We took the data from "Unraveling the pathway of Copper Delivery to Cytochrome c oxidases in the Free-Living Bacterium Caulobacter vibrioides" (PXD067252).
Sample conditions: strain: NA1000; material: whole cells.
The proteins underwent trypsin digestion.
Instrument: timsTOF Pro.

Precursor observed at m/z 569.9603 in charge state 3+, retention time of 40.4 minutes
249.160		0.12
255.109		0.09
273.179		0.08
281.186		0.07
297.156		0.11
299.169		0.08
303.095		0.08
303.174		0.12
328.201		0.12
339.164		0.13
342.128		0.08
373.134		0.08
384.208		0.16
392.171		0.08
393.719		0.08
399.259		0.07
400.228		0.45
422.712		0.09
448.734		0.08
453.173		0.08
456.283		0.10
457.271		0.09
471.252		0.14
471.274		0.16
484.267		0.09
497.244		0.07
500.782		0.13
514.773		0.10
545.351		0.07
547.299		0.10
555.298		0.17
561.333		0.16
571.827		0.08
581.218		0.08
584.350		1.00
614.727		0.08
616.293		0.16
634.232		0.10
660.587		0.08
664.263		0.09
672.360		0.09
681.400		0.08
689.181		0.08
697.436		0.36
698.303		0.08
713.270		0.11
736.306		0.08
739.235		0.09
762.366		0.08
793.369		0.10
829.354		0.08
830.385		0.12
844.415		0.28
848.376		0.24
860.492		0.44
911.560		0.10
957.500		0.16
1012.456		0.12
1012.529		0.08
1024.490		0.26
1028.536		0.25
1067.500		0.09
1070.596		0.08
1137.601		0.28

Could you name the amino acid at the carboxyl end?
Arginine, written R.

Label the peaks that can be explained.
* 297.156 = internal APQ
* 303.174 = y(2)
* 373.134 = internal ADGE
* 400.228 = y(3)
* 471.274 = y(4)
* 584.350 = y(5)
* 664.263 = b(6)
* 697.436 = y(6)
* 848.376 = b(8)
* 860.492 = y(7)

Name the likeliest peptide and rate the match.
YQADGELAYILAPQR (very strong)

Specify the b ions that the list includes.
b6 and b8.

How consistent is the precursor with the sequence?
Taking 569.9615 as the calculated m/z, the error equals -2.2 ppm.